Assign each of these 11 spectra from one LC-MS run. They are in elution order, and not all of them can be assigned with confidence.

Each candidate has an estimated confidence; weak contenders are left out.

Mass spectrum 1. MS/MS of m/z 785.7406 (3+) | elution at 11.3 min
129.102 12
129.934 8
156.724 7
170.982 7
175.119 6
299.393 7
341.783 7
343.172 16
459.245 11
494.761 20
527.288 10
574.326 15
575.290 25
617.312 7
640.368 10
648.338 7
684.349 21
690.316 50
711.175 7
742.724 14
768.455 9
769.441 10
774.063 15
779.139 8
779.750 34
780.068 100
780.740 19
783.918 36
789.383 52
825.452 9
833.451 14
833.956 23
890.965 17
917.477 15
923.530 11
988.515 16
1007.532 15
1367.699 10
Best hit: EGRPIKIENNTDAKVN[+0.9840]GSANAR
Chance of being right: 0.90
Monoisotopic mass: 2354.1938 Da
Observed mass: 2354.200 Da
Fragment annotation:
175.119  y1
575.290  y6
690.316  y7
789.383  y8
917.477  y9
459.245  y9++
988.515  y10
494.761  y10++
742.724  y21+++
343.172  b3
923.530  b8
1367.699  b12
684.349  b12++
783.918  b14++
833.451  b15++
890.965  b16++
780.068  p-NH3+++
833.956  b15++ M+1

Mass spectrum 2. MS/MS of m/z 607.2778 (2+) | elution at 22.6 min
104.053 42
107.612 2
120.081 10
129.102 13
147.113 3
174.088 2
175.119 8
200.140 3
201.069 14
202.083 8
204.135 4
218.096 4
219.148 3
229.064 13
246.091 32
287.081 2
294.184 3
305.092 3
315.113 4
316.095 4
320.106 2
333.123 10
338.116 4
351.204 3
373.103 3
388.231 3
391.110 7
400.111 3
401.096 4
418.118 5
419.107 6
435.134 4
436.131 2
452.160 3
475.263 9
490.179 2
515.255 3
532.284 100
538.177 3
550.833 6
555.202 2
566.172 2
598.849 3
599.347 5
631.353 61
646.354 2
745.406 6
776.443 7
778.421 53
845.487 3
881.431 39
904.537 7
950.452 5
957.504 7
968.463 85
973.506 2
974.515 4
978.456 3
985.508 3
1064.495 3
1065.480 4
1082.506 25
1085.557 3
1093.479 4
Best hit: MNSCFVGSNVR
Chance of being right: 0.90
Observed mass: 1212.541 Da
Fragment annotation:
175.119  y1
388.231  y3
475.263  y4
532.284  y5
631.353  y6
778.421  y7
881.431  y8
968.463  y9
1082.506  y10
246.091  b2
333.123  b3
436.131  b4
515.255  y5-NH3
950.452  y9-H2O
1064.495  y10-H2O
1065.480  y10-NH3
229.064  b2-NH3
315.113  b3-H2O
316.095  b3-NH3
418.118  b4-H2O
419.107  b4-NH3
566.172  b5-NH3
218.096  a2
174.088  internal-NS-CO
202.083  internal-NS
287.081  internal-NSC-H2O
305.092  internal-NSC
320.106  internal-SCF-H2O
338.116  internal-SCF
452.160  internal-NSCF
104.053  imm M
120.081  imm F

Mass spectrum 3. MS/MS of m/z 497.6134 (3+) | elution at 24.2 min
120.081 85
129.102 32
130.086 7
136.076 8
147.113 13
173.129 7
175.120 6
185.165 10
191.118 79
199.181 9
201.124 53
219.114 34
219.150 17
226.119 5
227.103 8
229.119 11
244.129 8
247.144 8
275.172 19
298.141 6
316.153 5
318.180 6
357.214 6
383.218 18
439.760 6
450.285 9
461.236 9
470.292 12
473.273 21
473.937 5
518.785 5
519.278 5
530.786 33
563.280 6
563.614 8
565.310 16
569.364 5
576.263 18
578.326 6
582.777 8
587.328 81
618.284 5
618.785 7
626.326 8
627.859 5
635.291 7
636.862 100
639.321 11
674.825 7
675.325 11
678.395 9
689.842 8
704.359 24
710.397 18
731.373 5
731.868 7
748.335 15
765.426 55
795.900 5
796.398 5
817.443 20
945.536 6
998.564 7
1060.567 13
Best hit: AFVLDKLKDAN[+0.9840]GAK
Chance of being right: 0.98
Monoisotopic mass: 1489.8140 Da
Observed mass: 1489.818 Da
Fragment annotation:
147.113  y1
275.172  y3
461.236  y5
576.263  y6
704.359  y7
817.443  y8
945.536  y9
473.273  y9++
1060.567  y10
530.786  y10++
587.328  y11++
636.862  y12++
710.397  y13++
473.937  y13+++
219.114  b2
318.180  b3
129.102  y1-H2O
130.086  y1-NH3
201.124  y2-NH3
578.326  y11-H2O++
627.859  y12-H2O++
191.118  a2
219.150  internal-FV-CO
229.119  internal-LD
244.129  internal-DK
247.144  internal-FV
357.214  internal-LDK
120.081  imm F

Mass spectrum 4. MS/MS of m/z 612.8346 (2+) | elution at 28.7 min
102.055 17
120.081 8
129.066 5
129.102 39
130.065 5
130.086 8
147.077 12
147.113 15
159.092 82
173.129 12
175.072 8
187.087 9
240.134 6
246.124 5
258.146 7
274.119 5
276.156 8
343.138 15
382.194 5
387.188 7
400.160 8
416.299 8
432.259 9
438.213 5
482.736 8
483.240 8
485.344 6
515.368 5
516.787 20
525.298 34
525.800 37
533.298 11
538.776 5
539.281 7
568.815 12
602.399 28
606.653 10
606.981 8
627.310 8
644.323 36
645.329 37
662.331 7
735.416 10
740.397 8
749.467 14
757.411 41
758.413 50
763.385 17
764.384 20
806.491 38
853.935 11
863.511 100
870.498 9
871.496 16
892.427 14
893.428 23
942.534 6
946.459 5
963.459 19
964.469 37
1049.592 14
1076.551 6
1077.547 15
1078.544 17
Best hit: SSWGGFSVLRK isolated at M+1
Chance of being right: 0.98
Monoisotopic mass: 1222.6459 Da
Observed mass: 1223.655 Da (M+1 peak)
Fragment annotation:
147.113  y1
416.299  y3
515.368  y4
602.399  y5
749.467  y6
806.491  y7
863.511  y8
432.259  y8++
1049.592  y9
525.298  y9++
568.815  y10++
175.072  b2
1077.547  b10
539.281  b10++
129.102  y1-H2O
130.086  y1-NH3
516.787  y9-NH3++
343.138  b3-H2O
400.160  b4-H2O
147.077  a2
246.124  internal-SW-CO
274.119  internal-SW
120.081  imm F
159.092  imm W
525.800  y9++ M+1
1078.544  b10 M+1

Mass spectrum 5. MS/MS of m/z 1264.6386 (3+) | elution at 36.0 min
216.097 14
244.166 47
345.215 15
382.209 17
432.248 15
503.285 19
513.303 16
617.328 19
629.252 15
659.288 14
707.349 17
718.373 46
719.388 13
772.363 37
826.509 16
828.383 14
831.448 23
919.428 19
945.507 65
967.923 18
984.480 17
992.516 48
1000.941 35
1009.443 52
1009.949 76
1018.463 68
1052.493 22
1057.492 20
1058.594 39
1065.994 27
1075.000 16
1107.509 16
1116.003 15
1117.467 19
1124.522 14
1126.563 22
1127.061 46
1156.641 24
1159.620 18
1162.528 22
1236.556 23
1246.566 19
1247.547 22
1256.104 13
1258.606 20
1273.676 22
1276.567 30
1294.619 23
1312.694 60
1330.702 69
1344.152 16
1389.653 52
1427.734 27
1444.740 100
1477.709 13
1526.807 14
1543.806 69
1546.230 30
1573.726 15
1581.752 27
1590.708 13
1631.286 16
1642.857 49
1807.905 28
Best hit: YDSVHGIFNENISNTENTIVVNGNTINLTNASTPK isolated at M+1
Chance of being right: 0.90
Monoisotopic mass: 3789.8446 Da
Observed mass: 3790.894 Da (M+1 peak)
Fragment annotation:
244.166  y2
345.215  y3
432.248  y4
503.285  y5
617.328  y6
718.373  y7
831.448  y8
945.507  y9
1058.594  y10
1159.620  y11
1273.676  y12
1330.702  y13
1444.740  y14
1543.806  y15
1642.857  y16
659.288  b6
772.363  b7
919.428  b8
1162.528  b10
1276.567  b11
1389.653  b12
1590.708  b14
967.923  b17++
1018.463  b18++
1075.000  b19++
1124.522  b20++
1312.694  y13-H2O
1427.734  y14-NH3
1526.807  y15-NH3
1009.443  b18-H2O++
1009.949  b18-NH3++
1065.994  b19-H2O++
1116.003  b20-NH3++
1258.606  p-NH3+++
216.097  internal-NT

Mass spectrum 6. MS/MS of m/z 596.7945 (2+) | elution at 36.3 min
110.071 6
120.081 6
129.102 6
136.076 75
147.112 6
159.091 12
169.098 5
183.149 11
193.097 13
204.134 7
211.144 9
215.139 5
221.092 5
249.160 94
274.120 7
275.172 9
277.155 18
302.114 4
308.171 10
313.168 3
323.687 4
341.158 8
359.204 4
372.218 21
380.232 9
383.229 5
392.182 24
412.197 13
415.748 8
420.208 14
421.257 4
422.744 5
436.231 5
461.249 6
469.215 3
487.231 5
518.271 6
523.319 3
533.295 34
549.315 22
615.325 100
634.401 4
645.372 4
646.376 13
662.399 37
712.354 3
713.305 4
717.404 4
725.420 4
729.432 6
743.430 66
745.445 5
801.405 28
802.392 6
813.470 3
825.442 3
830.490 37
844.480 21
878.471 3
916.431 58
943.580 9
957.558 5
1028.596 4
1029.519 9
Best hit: YIDWPGWAGK
Chance of being right: 0.99
Monoisotopic mass: 1191.5713 Da
Observed mass: 1191.574 Da
Specificity: one end was not made by the enzyme
Fragment annotation:
147.112  y1
204.134  y2
275.172  y3
461.249  y4
518.271  y5
615.325  y6
801.405  y7
916.431  y8
1029.519  y9
277.155  b2
392.182  b3
129.102  y1-H2O
249.160  a2
274.120  internal-DW-CO
302.114  internal-DW
341.158  internal-WPG
412.197  internal-PGWA
136.076  imm Y
159.091  imm W

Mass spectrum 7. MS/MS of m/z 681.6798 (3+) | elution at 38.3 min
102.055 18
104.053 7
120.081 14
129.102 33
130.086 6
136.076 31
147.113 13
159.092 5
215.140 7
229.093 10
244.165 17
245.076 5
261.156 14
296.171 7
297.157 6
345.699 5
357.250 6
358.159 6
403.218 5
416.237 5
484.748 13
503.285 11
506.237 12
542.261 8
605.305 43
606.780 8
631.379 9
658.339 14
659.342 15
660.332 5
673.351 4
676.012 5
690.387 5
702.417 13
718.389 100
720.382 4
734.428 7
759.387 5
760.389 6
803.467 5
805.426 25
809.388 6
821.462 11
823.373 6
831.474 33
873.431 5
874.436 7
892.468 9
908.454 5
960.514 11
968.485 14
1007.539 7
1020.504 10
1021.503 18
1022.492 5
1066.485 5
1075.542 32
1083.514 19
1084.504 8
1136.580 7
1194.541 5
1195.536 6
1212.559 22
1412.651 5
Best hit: YRADVLIEDYCAKLENK
Chance of being right: 0.90
Observed mass: 2042.018 Da
Fragment annotation:
147.113  y1
261.156  y2
503.285  y4
631.379  y5
702.417  y6
805.426  y7
403.218  y7++
968.485  y8
484.748  y8++
1083.514  y9
542.261  y9++
1212.559  y10
606.780  y10++
506.237  b4
605.305  b5
718.389  b6
831.474  b7
416.237  b7++
960.514  b8
1075.542  b9
1412.651  b12
129.102  y1-H2O
130.086  y1-NH3
1066.485  y9-NH3
1194.541  y10-H2O
1195.536  y10-NH3
760.389  y13-H2O++
676.012  p-NH3+++
245.076  internal-ED
358.159  internal-IED
102.055  imm E
136.076  imm Y

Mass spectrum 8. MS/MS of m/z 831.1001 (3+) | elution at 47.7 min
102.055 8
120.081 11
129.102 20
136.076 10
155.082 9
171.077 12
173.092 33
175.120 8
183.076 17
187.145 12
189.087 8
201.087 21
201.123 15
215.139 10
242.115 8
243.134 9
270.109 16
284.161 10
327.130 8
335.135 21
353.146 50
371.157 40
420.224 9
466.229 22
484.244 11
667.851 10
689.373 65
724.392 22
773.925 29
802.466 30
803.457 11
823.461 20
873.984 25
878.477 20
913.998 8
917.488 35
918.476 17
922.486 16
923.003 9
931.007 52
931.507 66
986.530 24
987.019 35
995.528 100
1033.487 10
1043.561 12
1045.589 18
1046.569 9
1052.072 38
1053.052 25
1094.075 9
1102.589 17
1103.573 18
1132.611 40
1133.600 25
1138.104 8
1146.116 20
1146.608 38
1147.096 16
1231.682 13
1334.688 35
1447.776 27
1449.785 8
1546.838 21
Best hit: EASTLENTVVLCVSKDLPFAQAR
Chance of being right: 0.90
Observed mass: 2490.278 Da
Fragment annotation:
175.120  y1
689.373  y6
802.466  y7
917.488  y8
1045.589  y9
1132.611  y10
1231.682  y11
1334.688  y12
667.851  y12++
1447.776  y13
724.392  y13++
1546.838  y14
773.925  y14++
823.461  y15++
873.984  y16++
931.007  y17++
995.528  y18++
1052.072  y19++
1102.589  y20++
1146.116  y21++
201.087  b2
922.486  y17-NH3++
986.530  y18-H2O++
987.019  y18-NH3++
1043.561  y19-NH3++
1094.075  y20-NH3++
183.076  b2-H2O
270.109  b3-H2O
371.157  b4-H2O
484.244  b5-H2O
102.055  a1
173.092  a2
171.077  internal-ST-H2O
187.145  internal-TL-CO
189.087  internal-ST
201.123  internal-TV
215.139  internal-TL
243.134  internal-LE
120.081  imm F
931.507  y17++ M+1
1146.608  y21++ M+1

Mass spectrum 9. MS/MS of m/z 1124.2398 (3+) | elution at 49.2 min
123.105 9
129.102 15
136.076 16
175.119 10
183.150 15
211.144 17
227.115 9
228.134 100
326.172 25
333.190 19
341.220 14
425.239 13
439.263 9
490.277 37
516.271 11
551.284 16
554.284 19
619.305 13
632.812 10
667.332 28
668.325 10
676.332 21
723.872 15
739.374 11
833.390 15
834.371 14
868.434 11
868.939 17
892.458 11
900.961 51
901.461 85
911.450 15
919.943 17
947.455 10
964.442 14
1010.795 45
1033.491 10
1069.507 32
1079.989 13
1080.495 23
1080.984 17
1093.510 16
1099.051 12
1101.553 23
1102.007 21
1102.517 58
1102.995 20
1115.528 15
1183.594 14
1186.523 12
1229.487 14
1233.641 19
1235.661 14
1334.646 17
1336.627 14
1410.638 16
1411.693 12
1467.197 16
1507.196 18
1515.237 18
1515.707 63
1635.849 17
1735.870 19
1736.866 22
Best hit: ALIKTEMENAYSLAVPLDVEIGTGDNWLVAH isolated at M+1
Chance of being right: 0.80
Observed mass: 3369.698 Da (M+1 peak)
Fragment annotation:
227.115  y2
439.263  y4
739.374  y6
911.450  y8
1069.507  y10
1735.870  y16
868.434  y16++
1101.553  b10
551.284  b10++
632.812  b11++
676.332  b12++
1334.646  b12-NH3
667.332  b12-H2O++
723.872  b13-H2O++
136.076  imm Y
868.939  y16++ M+1
1736.866  y16 M+1

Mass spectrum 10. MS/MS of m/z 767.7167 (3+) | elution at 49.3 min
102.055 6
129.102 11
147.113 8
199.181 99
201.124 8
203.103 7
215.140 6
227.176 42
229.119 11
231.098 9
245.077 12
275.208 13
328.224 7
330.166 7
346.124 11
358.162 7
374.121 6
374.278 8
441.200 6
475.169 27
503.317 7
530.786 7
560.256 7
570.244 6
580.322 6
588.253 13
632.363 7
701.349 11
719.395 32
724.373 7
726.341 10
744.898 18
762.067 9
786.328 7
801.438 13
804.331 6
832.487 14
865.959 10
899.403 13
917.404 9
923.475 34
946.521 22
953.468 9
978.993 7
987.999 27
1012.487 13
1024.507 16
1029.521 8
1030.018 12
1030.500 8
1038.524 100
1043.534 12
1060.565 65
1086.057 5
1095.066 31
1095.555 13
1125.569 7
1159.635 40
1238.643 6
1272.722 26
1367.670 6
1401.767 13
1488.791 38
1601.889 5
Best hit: LDVDEFTIETIANLTDEHPK isolated at M+1
Chance of being right: 0.90
Monoisotopic mass: 2299.1220 Da
Observed mass: 2300.128 Da (M+1 peak)
Fragment annotation:
147.113  y1
726.341  y6
953.468  y8
1024.507  y9
1238.643  y11
1367.670  y12
229.119  b2
129.102  y1-H2O
201.124  a2
102.055  imm E

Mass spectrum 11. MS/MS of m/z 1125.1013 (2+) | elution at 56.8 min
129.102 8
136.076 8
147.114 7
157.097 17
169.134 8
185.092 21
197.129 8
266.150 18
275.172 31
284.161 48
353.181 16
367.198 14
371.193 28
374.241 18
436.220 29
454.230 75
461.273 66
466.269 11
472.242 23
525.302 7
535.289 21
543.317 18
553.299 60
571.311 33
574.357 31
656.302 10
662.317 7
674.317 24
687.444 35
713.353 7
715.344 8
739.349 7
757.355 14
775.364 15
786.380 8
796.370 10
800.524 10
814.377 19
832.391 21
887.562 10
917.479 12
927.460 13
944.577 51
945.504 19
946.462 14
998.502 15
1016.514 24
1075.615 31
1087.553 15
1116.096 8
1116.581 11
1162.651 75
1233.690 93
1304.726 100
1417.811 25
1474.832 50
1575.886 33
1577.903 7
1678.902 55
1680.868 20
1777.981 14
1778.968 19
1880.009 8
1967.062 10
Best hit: SPVSTVCTGLAASMGSILLSVGAK
Chance of being right: 0.90
Observed mass: 2248.188 Da
Fragment annotation:
147.114  y1
275.172  y3
374.241  y4
461.273  y5
574.357  y6
687.444  y7
800.524  y8
887.562  y9
944.577  y10
1075.615  y11
1162.651  y12
1233.690  y13
1304.726  y14
1417.811  y15
1474.832  y16
1575.886  y17
1678.902  y18
1777.981  y19
185.092  b2
284.161  b3
371.193  b4
472.242  b5
571.311  b6
674.317  b7
775.364  b8
832.391  b9
1016.514  b11
1087.553  b12
129.102  y1-H2O
266.150  b3-H2O
353.181  b4-H2O
454.230  b5-H2O
553.299  b6-H2O
656.302  b7-H2O
757.355  b8-H2O
814.377  b9-H2O
927.460  b10-H2O
998.502  b11-H2O
157.097  a2
543.317  a6
1116.096  p-H2O++
1116.581  p-NH3++
169.134  internal-PV-CO
197.129  internal-PV

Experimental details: The study covers Cellulophaga lytica and Pseudosulfitobacter pseudonitzschiae. Recorded for this sample: material: cells from agar colonies; medium: RMAR agar (1.2% agar). Digestion enzyme: trypsin. The instrument was Orbitrap Exploris 480, and the fragmentation method was HCD.